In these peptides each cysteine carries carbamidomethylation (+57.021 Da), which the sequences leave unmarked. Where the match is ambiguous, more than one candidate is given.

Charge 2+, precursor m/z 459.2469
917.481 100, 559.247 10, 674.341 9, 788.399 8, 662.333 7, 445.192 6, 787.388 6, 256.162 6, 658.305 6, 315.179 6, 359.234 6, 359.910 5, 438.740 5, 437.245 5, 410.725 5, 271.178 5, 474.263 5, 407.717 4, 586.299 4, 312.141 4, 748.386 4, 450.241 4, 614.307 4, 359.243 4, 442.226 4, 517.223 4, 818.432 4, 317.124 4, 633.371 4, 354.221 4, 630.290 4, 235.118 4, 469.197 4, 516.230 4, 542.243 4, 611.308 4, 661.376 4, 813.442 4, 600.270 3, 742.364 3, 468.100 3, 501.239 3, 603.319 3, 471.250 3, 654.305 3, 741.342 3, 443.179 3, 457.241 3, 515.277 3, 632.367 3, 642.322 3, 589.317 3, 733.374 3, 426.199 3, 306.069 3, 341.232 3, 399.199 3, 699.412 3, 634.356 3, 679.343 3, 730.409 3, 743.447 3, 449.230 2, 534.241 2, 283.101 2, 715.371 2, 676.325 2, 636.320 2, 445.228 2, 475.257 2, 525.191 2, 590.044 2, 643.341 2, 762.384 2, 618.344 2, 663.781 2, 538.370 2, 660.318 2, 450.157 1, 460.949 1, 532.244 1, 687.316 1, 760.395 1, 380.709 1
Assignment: SRAEDALR (confidence 90%)
Modified residues: none
Elemental formula: C36H64N14O14
Calculated mass: 916.4726 Da
Mass error: +7.2 ppm
Backbone bonds with an ion: 5 of 7
Organism: Caulobacter vibrioides
Fragment ions:
- 359.24: y3
- 474.26: y4
- 603.32: y5
- 674.34: y6
- 315.18: b3
- 559.25: b5
- 630.29: b6
- 271.18: y2-NH3
- 341.23: y3-H2O
- 457.24: y4-NH3
- 450.24: precursor-H2O++
- 917.48: precursor

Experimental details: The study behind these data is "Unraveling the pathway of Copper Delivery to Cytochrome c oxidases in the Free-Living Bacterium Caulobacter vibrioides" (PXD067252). Sample species: Caulobacter vibrioides NA1000. Conditions of this sample: strain: NA1000; material: whole cells. Proteins were digested with trypsin. The measurements were made on timsTOF Pro.